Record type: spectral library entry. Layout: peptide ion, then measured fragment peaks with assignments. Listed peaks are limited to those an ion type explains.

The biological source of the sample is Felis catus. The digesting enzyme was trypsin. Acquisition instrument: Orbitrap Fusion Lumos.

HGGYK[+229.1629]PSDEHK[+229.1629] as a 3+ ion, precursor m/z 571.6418
[110.071, 47.9] [imm H]
[195.087, 26.4] [b2]
[230.169, 35.3] [intact tag]
[234.097, 6.7] [b3-H2O]
[252.108, 6.1] [b3]
[257.170, 10.7] [y2++]
[312.687, 8.3] [y3-H2O++]
[376.274, 31.5] [y1]
[386.717, 39.8] [b5++]
[415.170, 5.6] [b4]
[435.246, 4.8] [b6++]
[471.247, 23.0] [y6++]
[506.948, 4.0] [y9+++]
[513.334, 16.5] [y2]
[525.954, 22.9] [y10+++]
[536.272, 21.9] [b8++]
[565.637, 43.6] [parent-H2O+++]
[578.348, 4.8] [int. GYK[+229.1629]]
[591.789, 4.6] [b9-H2O++]
[600.794, 18.5] [b9++]
[624.363, 6.8] [y3-H2O]
[635.369, 18.1] [int. GGYK[+229.1629]]
[642.375, 20.4] [y3]
[649.875, 17.3] [y7++]
[669.325, 5.5] [b10++]
[731.407, 14.1] [y8++]
[759.917, 46.8] [y9++]
[772.427, 9.4] [b5]
[788.427, 100.0] [y10++]
[941.484, 51.1] [y6]
[1071.542, 5.4] [b8]
Probability correct: 0.99

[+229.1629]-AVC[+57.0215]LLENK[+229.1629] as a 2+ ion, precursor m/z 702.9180
[230.169, 100.0] [intact tag]
[273.213, 12.1] [a1]
[301.207, 30.1] [b1]
[372.280, 10.9] [a2]
[376.275, 56.9] [y1]
[400.274, 18.9] [b2]
[490.319, 29.0] [y2]
[560.305, 17.1] [b3]
[619.359, 19.6] [y3]
[645.395, 9.6] [a4]
[673.389, 19.9] [b4]
[694.407, 7.5] [parent-NH3++]
[732.446, 26.5] [y4]
[786.474, 16.2] [b5]
[915.508, 24.0] [b6]
[1005.555, 20.6] [y6]
[1104.626, 16.6] [y7]
Probability correct: 0.99

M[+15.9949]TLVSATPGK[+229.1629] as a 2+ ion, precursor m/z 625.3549
[185.092, 4.3] [b2-CH4SO]
[221.095, 4.4] [a2]
[230.170, 63.9] [intact tag]
[231.080, 7.9] [b2-H2O]
[249.090, 46.0] [b2]
[334.179, 8.8] [a3]
[344.163, 9.1] [b3-H2O]
[362.174, 35.5] [b3]
[376.275, 41.1] [y1]
[433.296, 7.8] [y2]
[530.349, 100.0] [y3]
[631.396, 32.2] [y4]
[702.433, 18.9] [y5]
[771.455, 9.1] [y6-H2O]
[789.465, 68.5] [y6]
[888.533, 31.2] [y7]
Probability correct: 0.99

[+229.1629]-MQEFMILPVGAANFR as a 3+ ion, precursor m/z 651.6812
[104.053, 8.3] [imm M]
[120.081, 11.6] [imm F]
[158.092, 1.3] [y1-NH3]
[169.133, 15.4] [int. PV-CO]
[175.119, 4.4] [y1]
[183.149, 1.1] [int. LP-CO]
[186.087, 1.1] [int. AN]
[197.128, 5.3] [int. PV]
[211.144, 1.4] [int. LP]
[230.170, 3.3] [intact tag]
[254.150, 4.0] [int. PVG]
[305.161, 2.1] [y2-NH3]
[322.187, 1.6] [y2]
[325.187, 3.1] [int. PVGA]
[333.216, 1.2] [a1]
[361.211, 4.5] [b1]
[396.224, 2.2] [int. PVGAA]
[416.227, 7.0] [y8++]
[419.204, 2.2] [y3-NH3]
[436.230, 1.4] [y3]
[489.269, 6.1] [b2]
[507.267, 3.4] [y4]
[510.267, 1.3] [int. PVGAAN]
[578.304, 4.0] [y5]
[590.316, 3.7] [a3]
[618.311, 36.1] [b3]
[635.325, 38.8] [y6]
[734.394, 16.4] [y7]
[737.385, 7.4] [a4]
[765.379, 60.8] [b4]
[814.422, 5.4] [y8-NH3]
[831.446, 100.0] [y8]
[868.424, 9.4] [a5]
[896.419, 82.5] [b5]
[944.530, 8.6] [y9]
[981.508, 4.9] [a6]
[1009.503, 32.2] [b6]
[1057.612, 2.2] [y10]
[1122.586, 5.3] [b7]
Probability correct: 0.99

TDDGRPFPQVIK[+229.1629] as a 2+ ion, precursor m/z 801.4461
[214.129, 3.7] [int. GR]
[217.133, 5.3] [int. PF-CO]
[226.118, 6.4] [int. PQ]
[230.170, 30.9] [intact tag]
[245.127, 3.0] [int. PF]
[325.187, 4.0] [int. PQV]
[329.156, 3.9] [int. DGR]
[376.275, 28.4] [y1]
[489.359, 14.1] [y2]
[517.236, 5.6] [a5]
[528.204, 3.1] [b5-NH3]
[529.333, 3.7] [y7++]
[545.230, 13.8] [b5]
[588.425, 7.9] [y3]
[598.871, 5.1] [y8-NH3++]
[635.894, 100.0] [y9++]
[693.408, 62.6] [y10++]
[716.486, 3.3] [y4]
[792.439, 5.9] [parent-H2O++]
[813.538, 34.9] [y5]
[960.602, 6.1] [y6]
[1057.656, 28.2] [y7]
[1085.530, 5.5] [a10]
[1113.533, 3.5] [b10]
[1198.622, 5.1] [a11]
[1226.611, 4.5] [b11]
Probability correct: 0.99